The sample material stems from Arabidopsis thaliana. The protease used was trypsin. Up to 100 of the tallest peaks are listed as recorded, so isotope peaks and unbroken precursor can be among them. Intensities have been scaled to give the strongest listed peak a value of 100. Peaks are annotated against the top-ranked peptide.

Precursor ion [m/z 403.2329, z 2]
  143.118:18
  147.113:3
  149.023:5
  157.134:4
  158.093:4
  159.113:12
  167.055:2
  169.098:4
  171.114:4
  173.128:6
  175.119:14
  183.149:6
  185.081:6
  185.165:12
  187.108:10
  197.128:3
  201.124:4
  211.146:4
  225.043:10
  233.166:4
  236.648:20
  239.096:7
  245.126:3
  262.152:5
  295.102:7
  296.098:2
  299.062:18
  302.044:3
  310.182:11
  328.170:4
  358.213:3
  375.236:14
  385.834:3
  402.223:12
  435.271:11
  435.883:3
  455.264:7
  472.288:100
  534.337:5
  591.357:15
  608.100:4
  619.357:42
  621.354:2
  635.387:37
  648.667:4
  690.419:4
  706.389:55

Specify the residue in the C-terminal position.
Arginine (R)

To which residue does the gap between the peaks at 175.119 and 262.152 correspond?
The gap amounts to 87.033; the matching residue is serine (S) at residue mass 87.032.

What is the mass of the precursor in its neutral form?
It is 804.451 Da, since (m/z − 1.00728) × 2 gives that value.

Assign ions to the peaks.
y1 = 175.119, y2 = 262.152, y3 = 375.236, y4 = 472.288, y4++ = 236.648, y5 = 619.357, y5++ = 310.182, y6 = 706.389, b2 = 187.108, y1-NH3 = 158.093, y2-NH3 = 245.126, y3-NH3 = 358.213, y4-NH3 = 455.264, b2-H2O = 169.098, a2 = 159.113, int(LS-CO) = 173.128, int(PL-CO) = 183.149, int(LS) = 201.124, int(PL) = 211.146

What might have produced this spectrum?
VSFPLSR (almost certain, 99%)

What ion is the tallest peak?
At m/z 472.288: y4, corresponding to the last 4 residues (PLSR), charge 1+.

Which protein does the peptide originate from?
Transcription initiation factor TFIID subunit 9 (TAF9, Q9SYH2), residues 174 to 180.

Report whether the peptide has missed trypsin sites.
No site was missed.